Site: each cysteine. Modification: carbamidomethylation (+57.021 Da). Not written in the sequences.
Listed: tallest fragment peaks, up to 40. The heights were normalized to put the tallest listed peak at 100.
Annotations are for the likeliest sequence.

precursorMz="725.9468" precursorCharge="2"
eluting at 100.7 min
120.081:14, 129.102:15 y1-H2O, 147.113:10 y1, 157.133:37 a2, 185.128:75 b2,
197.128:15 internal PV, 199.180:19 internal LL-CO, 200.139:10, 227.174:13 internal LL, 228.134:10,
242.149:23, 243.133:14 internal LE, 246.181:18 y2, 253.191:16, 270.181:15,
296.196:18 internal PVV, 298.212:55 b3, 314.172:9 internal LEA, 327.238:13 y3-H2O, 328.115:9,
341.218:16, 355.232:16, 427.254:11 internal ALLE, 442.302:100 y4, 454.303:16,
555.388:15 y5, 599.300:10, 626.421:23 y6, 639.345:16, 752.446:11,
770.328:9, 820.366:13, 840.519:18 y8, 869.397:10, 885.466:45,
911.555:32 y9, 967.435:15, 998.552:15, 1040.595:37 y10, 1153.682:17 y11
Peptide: LALLEADVALPVVK [firm]
Formula: C68H119N15O19
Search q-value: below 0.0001
Measured neutral mass: 1449.879 Da

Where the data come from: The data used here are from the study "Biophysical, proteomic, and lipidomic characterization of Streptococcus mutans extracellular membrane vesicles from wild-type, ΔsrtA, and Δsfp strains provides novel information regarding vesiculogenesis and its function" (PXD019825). The material is from Streptococcus mutans serotype C. Recorded for this sample: material: cytoplasmic membrane; medium: Terleckyj defined medium; genotype: srtA deletion. Enzymatic digestion was performed using trypsin. Mass spectrometer: Q Exactive HF.